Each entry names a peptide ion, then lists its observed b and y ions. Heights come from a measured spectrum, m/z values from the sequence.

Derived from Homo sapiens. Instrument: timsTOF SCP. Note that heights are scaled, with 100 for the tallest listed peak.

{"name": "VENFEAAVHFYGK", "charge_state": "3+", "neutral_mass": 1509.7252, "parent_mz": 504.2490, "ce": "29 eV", "Mz": [229.118,326.166,343.161,367.198,375.700,411.219,446.737,490.230,511.259,514.266,584.793,619.272,651.325,706.336,750.393,761.346,821.430,892.468,1021.510,1168.579], "intensity": [30,56,32,65,21,31,46,32,42,100,44,35,89,32,57,27,54,53,14,12], "assignment": ["b(2)","y(5)^2+","b(3)","y(3)","y(6)^2+","y(7)^2+","y(8)^2+","b(4)","y(9)^2+","y(4)","y(10)^2+","b(5)","y(5)","y(12)^2+","y(6)","b(7)","y(7)","y(8)","y(9)","y(10)"]}

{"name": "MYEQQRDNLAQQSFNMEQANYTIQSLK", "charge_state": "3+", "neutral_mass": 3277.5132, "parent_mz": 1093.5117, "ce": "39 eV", "Mz": [347.229,475.287,588.372,689.314,689.419,753.344,796.860,852.483,927.415,951.457,1015.486,1037.563,1057.457,1065.442,1121.486,1157.005,1294.664], "intensity": [50,46,7,57,100,69,71,48,76,71,52,30,43,46,57,48,29], "assignment": ["y(3)","y(4)","y(5)","b(11)^2+","y(6)","b(12)^2+","b(13)^2+","y(7)","b(15)^2+","y(16)^2+","y(17)^2+","y(9)","b(17)^2+","b(8)","b(18)^2+","b(19)^2+","y(11)"]}

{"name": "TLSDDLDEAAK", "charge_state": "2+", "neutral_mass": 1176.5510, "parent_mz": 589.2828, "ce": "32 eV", "Mz": [215.139,289.187,302.171,417.198,418.230,532.225,533.257,645.309,646.341,760.336,761.368,876.395,960.416,963.427,1076.511], "intensity": [9,15,11,12,16,6,29,7,11,8,39,19,4,100,6], "assignment": ["b(2)","y(3)","b(3)","b(4)","y(4)","b(5)","y(5)","b(6)","y(6)","b(7)","y(7)","y(8)","b(9)","y(9)","y(10)"]}

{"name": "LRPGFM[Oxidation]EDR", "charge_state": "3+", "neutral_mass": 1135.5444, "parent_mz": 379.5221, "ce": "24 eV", "Mz": [270.192,290.146,419.188,424.267,566.224,571.335], "intensity": [24,49,100,23,18,33], "assignment": ["b(2)","y(2)","y(3)","b(4)","y(4)","b(5)"]}

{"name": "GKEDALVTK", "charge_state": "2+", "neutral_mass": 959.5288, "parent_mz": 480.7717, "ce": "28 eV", "Mz": [248.160,315.166,347.229,430.193,460.313,501.230,531.350,614.314,646.377,713.383,775.420,814.430,903.515], "intensity": [100,33,39,43,60,6,69,37,75,40,71,35,45], "assignment": ["y(2)","b(3)","y(3)","b(4)","y(4)","b(5)","y(5)","b(6)","y(6)","b(7)","y(7)","b(8)","y(8)"]}

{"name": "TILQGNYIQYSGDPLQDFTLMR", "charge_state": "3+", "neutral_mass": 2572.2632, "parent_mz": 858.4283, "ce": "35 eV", "Mz": [306.159,328.223,419.243,456.282,513.303,520.291,560.795,618.308,627.346,646.819,667.360,690.335,771.867,782.387,790.409,835.896,903.493,910.445,1023.529,1030.991,1031.552,1120.582,1123.531,1180.073,1194.615,1236.615,1292.630,1453.696], "intensity": [44,42,36,47,41,57,100,67,30,63,44,49,40,52,46,28,28,47,37,40,22,22,71,54,39,17,29,31], "assignment": ["y(2)","b(3)","y(3)","b(4)","b(5)","y(4)","y(9)^2+","y(10)^2+","b(6)","y(11)^2+","y(5)","y(12)^2+","y(13)^2+","y(6)","b(7)","y(14)^2+","b(8)","y(7)","y(8)","y(17)^2+","b(9)","y(9)","y(19)^2+","y(20)^2+","b(10)","y(21)^2+","y(11)","b(13)"]}

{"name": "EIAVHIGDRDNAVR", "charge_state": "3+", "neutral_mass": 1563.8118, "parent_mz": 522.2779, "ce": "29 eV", "Mz": [314.171,365.701,418.219,451.726,459.267,508.268,574.294,576.797,626.331,661.850,663.382,718.392,730.395], "intensity": [43,45,66,73,58,78,25,36,27,100,39,35,36], "assignment": ["b(3)","y(6)^2+","b(8)^2+","y(8)^2+","y(4)","y(9)^2+","y(5)","y(10)^2+","y(11)^2+","y(12)^2+","b(6)","y(13)^2+","y(6)"]}

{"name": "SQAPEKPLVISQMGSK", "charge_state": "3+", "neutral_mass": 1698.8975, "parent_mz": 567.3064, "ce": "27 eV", "Mz": [216.098,287.135,291.166,375.694,422.207,426.235,475.769,530.297,550.265,594.344,637.297,658.866,707.392,742.911,750.381,849.450,851.462,950.531,962.534,1059.587,1063.615], "intensity": [35,32,26,45,24,30,50,47,16,30,85,29,100,93,41,18,7,34,24,23,21], "assignment": ["b(2)","b(3)","y(3)","y(7)^2+","y(4)","b(8)^2+","b(9)^2+","y(10)^2+","y(5)","y(11)^2+","y(6)","y(12)^2+","y(13)^2+","y(14)^2+","y(7)","y(8)","b(8)","b(9)","y(9)","y(10)","b(10)"]}

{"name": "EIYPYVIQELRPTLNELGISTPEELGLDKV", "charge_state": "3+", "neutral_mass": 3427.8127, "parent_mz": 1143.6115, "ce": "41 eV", "Mz": [243.134,246.181,361.208,406.197,474.292,500.271,503.250,531.314,550.795,644.398,666.313,679.364,702.880,735.906,765.382,773.440,801.930,857.449,858.472,878.466,902.483,915.493,964.515,980.015,999.536,1006.524,1013.041,1036.557,1065.068,1091.092,1100.583,1121.609,1147.634,1165.126,1187.615,1212.155,1215.649,1248.651,1276.184,1300.699,1332.726,1357.721,1382.261,1393.218,1404.752,1470.805,1512.319], "intensity": [19,31,30,100,20,47,40,51,44,29,18,31,23,34,47,17,28,28,20,32,17,19,21,22,14,21,56,35,14,15,26,17,20,21,24,12,22,8,16,22,36,11,32,24,24,8,29], "assignment": ["b(2)","y(2)","y(3)","b(3)","y(4)","y(9)^2+","b(4)","y(5)","y(10)^2+","y(6)","b(5)","y(13)^2+","b(11)^2+","y(14)^2+","b(6)","y(7)","b(13)^2+","y(16)^2+","b(14)^2+","b(7)","y(8)","b(15)^2+","y(18)^2+","b(16)^2+","y(9)","b(8)","y(19)^2+","b(17)^2+","b(18)^2+","y(20)^2+","y(10)","b(19)^2+","y(21)^2+","b(20)^2+","y(11)","y(22)^2+","b(21)^2+","b(10)","y(23)^2+","y(12)","y(24)^2+","y(13)","y(25)^2+","b(24)^2+","b(11)","y(14)","y(27)^2+"]}